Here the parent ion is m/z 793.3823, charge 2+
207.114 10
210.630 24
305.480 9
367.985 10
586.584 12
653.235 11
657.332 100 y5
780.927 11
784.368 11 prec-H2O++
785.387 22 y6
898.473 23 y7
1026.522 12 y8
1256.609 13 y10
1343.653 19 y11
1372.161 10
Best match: QNSETQLQPQQER, high, 99%
Mods: none; Mass error: +0.5 ppm; Intensity explained: 67%; Backbone bonds with an ion: 6 of 12; Protein match: Acetyl-coenzyme A carboxylase carboxyl transferase subunit beta (accD, B1XKV6); Neutral mass: 1584.750 Da

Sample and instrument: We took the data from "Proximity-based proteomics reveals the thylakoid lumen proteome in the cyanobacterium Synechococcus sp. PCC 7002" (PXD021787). The study's record names Synechococcus sp. and Picosynechococcus sp. PCC 7002. Experimental condition: strain: PCC 7002; material: cells; medium: A+ medium, 37 °C, continuous light; treatment: biotin-phenol 2.5 mM 30 min then H2O2 10 mM 1 min (APEX2 labelling); extract: streptavidin enrichment of biotinylated proteins, on-bead trypsin digest. The digestion used trypsin. Run on Q Exactive HF-X. Note that fragments of known charge are reported as if singly charged.